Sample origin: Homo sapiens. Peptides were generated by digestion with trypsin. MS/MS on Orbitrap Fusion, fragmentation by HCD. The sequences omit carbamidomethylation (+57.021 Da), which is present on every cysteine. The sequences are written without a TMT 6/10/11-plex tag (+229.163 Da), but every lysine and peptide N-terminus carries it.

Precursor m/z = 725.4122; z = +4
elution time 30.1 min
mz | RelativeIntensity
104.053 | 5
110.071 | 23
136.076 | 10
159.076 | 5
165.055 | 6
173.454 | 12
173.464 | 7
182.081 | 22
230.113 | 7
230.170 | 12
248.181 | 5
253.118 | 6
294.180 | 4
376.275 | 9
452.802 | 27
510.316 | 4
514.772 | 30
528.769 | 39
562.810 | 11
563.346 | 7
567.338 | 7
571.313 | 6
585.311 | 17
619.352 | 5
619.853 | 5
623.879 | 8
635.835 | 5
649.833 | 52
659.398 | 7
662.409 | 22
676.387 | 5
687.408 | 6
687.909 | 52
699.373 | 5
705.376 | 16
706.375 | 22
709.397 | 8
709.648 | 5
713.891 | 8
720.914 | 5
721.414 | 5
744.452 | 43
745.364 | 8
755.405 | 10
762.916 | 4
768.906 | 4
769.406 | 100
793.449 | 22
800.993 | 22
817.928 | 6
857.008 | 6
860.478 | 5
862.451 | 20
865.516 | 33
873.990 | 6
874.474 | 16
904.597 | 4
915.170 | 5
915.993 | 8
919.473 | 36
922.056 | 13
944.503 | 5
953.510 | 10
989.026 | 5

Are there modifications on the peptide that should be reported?
Yes, specifically deamidation on N6.

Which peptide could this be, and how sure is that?
LEGFAN[Deamidated]GHLEILGAINDGNKK
Estimated confidence: 0.98

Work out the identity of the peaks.
mz,ion
110.071,immonium H
230.170,intact tag
376.275,y1
452.802,y4^2
510.316,y5^2
528.769,b8^2
567.338,y6^2
585.311,b9^2
623.879,y7^2
649.833,b10^2
659.398,y8^2
676.387,b4
687.909,y9^2
706.375,b11^2
720.914,precursor-H2O^4
744.452,y10^2
762.916,b12^2
800.993,y11^2
857.008,y12-NH3^2
862.451,b6
865.516,y12^2
904.597,y4
919.473,b7
922.056,y13^2
989.026,b17-H2O^2

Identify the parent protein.
Fibrous sheath-interacting protein 2 (FSIP2, Q5CZC0), residues 1593 to 1613.